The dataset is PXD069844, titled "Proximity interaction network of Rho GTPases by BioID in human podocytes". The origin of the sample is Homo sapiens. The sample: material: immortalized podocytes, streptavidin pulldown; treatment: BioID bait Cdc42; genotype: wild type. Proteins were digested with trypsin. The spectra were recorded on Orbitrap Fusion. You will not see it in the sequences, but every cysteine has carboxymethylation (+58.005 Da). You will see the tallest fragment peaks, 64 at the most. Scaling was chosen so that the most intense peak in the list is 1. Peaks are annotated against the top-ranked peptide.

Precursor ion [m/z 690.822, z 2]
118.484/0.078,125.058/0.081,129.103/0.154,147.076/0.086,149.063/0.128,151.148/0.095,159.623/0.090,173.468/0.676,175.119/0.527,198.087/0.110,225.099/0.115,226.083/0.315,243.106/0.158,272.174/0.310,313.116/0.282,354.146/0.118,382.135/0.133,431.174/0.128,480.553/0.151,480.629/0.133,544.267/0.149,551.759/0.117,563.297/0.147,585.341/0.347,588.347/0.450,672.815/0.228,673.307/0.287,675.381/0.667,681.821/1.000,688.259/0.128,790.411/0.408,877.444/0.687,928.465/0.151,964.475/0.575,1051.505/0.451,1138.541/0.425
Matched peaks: 175.119 y1, 225.099 b2-H2O, 226.083 b2-NH3, 243.106 b2, 313.116 b3-NH3, 588.347 y6, 675.381 y7, 681.821 prec-H2O(2+), 688.259 b7-H2O, 790.411 y8, 877.444 y9, 964.475 y10, 1051.505 y11, 1138.541 y12
Peptide call: QNSSSSDSGGSIVR
Assignment confidence: confident, 99%
Next best: nothing close
Mods: none
Formula: C52H89N19O25
Intensity explained: 61%
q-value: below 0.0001
From protein: Epidermal growth factor receptor kinase substrate 8 (EPS8, Q12929)
Protein positions: 657-670
Neutral mass: 1379.629 Da
Residues whose order the peaks leave open: Q1-N2, G9-V13